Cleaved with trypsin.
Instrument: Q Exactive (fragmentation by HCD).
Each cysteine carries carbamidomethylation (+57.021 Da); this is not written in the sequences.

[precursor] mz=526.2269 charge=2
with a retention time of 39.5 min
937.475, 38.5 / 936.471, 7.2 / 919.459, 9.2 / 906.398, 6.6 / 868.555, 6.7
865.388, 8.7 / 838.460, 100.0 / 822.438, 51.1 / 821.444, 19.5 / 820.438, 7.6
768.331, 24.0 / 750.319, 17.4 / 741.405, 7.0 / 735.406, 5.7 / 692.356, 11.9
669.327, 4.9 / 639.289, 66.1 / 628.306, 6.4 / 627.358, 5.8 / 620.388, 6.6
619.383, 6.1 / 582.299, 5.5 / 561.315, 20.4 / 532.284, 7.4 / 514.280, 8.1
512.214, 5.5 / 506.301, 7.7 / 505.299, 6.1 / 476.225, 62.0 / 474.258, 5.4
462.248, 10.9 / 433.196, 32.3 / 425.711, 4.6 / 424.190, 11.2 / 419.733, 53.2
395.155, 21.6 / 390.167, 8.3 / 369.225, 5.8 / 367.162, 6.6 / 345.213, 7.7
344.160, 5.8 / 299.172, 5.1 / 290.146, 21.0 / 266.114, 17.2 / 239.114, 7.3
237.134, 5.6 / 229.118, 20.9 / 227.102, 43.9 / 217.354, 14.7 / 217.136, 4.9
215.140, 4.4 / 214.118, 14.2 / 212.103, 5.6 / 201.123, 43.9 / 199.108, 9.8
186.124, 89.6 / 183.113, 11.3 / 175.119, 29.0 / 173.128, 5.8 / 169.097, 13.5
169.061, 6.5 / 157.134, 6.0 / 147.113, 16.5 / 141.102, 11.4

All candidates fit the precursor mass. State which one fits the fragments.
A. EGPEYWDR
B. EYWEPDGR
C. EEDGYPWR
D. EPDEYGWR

Option A: EGPEYWDR. The number of matched b and y ions is 7 for A, 1 for B, 1 for C and 2 for D.

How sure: 99%
Annotation: y4+ 639.289; y3+ 476.225; y6++ 433.196; y1+ 175.119; y5+ 768.331; b4-H2O+ 395.155; y2+ 290.146; y5-H2O+ 750.319; b3-H2O+ 266.114; y6-H2O++ 424.190; y6+ 865.388; PEY internal 390.167; b2-H2O+ 169.061